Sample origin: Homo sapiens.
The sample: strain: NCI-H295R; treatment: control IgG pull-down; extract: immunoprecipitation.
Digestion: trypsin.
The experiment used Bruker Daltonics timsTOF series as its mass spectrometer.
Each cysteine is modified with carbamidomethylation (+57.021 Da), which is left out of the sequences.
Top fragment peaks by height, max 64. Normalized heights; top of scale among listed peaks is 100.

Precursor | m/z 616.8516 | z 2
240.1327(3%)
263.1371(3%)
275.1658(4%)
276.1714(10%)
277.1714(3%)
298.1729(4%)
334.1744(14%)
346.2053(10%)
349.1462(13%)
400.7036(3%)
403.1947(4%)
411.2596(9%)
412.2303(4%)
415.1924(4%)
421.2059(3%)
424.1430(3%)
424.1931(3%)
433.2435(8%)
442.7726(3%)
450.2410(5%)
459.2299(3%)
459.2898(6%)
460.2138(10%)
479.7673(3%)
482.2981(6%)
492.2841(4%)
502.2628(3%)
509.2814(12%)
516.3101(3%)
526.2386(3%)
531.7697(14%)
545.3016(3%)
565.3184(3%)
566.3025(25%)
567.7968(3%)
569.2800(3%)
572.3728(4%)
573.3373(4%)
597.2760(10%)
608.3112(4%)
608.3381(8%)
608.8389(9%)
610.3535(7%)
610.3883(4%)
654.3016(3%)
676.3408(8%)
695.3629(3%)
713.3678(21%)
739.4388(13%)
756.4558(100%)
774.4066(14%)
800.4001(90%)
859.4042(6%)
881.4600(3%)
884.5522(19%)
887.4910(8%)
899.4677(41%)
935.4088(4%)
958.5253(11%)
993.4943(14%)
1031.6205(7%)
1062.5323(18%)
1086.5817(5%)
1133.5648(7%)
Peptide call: SNFKPSLLAQK, confident, 99%
Mods: none | Elemental formula: C56H93N15O16 | Calculated monoisotopic mass: 1231.6925 Da | Bonds covered: 9 of 10 | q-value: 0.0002 | Organism: Homo sapiens | Precursor neutral mass: 1231.689 Da | Stretches of unproven order: P5-S6
Peak labels:
275.1658 → y2+
298.1729 → internal PSL
346.2053 → y3+
349.1462 → b3+
411.2596 → internal PSLL
442.7726 → y8++
459.2299 → b4-H2O+
459.2898 → y4+
460.2138 → b4-NH3+
479.7673 → b9++
516.3101 → y9++
572.3728 → y5+
573.3373 → y10++
608.3381 → parent-NH3++
608.8389 → parent-NH3++ 13C
610.3535 → internal PSLLAQ
739.4388 → y7-NH3+
756.4558 → y7+
774.4066 → b7+
884.5522 → y8+
887.4910 → b8+
958.5253 → b9+
1031.6205 → y9+
1086.5817 → b10+
Another precursor seems to contribute: VAYVSFGPHAGK, charge 2, m/z 616.82; its peaks: b3+ 334.1744, b4+ 433.2435, y5+ 509.2814, y6+ 566.3025, y7+ 713.3678, y8+ 800.4001, y9+ 899.4677, y10+ 1062.5323, y11+ 1133.5648